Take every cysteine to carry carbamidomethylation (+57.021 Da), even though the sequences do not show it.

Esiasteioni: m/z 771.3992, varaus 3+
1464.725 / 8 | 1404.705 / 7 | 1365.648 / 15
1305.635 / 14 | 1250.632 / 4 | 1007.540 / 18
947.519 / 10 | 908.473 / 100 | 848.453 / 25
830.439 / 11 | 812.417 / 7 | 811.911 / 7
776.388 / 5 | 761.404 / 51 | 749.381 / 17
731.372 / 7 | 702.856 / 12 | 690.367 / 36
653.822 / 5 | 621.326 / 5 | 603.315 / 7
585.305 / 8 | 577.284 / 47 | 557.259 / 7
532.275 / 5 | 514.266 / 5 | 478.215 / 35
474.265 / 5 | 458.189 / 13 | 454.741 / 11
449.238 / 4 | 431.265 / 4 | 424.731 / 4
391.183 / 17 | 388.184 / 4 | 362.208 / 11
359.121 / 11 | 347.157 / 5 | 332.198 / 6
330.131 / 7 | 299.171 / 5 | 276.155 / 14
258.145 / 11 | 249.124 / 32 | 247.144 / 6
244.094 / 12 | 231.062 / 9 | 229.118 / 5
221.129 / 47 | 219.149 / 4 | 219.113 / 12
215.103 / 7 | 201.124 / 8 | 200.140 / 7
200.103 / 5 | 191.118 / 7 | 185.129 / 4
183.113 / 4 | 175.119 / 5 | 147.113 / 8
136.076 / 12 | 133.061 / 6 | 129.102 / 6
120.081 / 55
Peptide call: TFLSTAQVVDDQVFAIVSDEK
Estimated probability: 99%
Modified residues: none
Chemical formula: C103H162N24O36
Calculated monoisotopic mass: 2311.1584 Da
Precursor mass error: +7.5 ppm
From protein: Protein disulfide-isomerase (PDI, Q9GPH2)
Order taken from the database: T1-F2, T5-A6, D11-Q12
Ion assignments: y8 at 908.473; immonium F at 120.081; y7 at 761.404; y5 at 577.284; a2 at 221.129; y6 at 690.367; y4 at 478.215; b2 at 249.124; b8 at 848.453; y9 at 1007.540; y3 at 391.183; b7 at 749.381; y12 at 1365.648; y2 at 276.155; b12 at 1305.635; internal VDDQ at 458.189; internal FA at 219.113; internal DQ at 244.094; internal DDQ at 359.121; b3 at 362.208; b8-H2O at 830.439; y2-H2O at 258.145; y8^2 at 454.741; b9 at 947.519; internal DD at 231.062; internal LS at 201.124; y13 at 1464.725; y1 at 147.113; internal VDD at 330.131; b6-H2O at 603.315; b13 at 1404.705; internal FA-CO at 191.118; b7-H2O at 731.372; internal VD at 215.103; y1-H2O at 129.102; internal FAI at 332.198; internal VF at 247.144; internal AQ at 200.103; internal AQV at 299.171; b5-H2O at 532.275; b6 at 621.326; y11 at 1250.632; b4 at 449.238; internal VFAI at 431.265; internal VF-CO at 219.149; internal LS-H2O at 183.113; internal STAQ at 388.184; internal AI at 185.129

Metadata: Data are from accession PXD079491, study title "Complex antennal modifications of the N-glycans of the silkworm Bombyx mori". The origin of the sample is Bombyx mori. Experimental condition: extract: HILIC glycopeptide enrichment, trypsin in-solution digest. Protease: trypsin. Instrument: Q Exactive HF (fragmentation by HCD).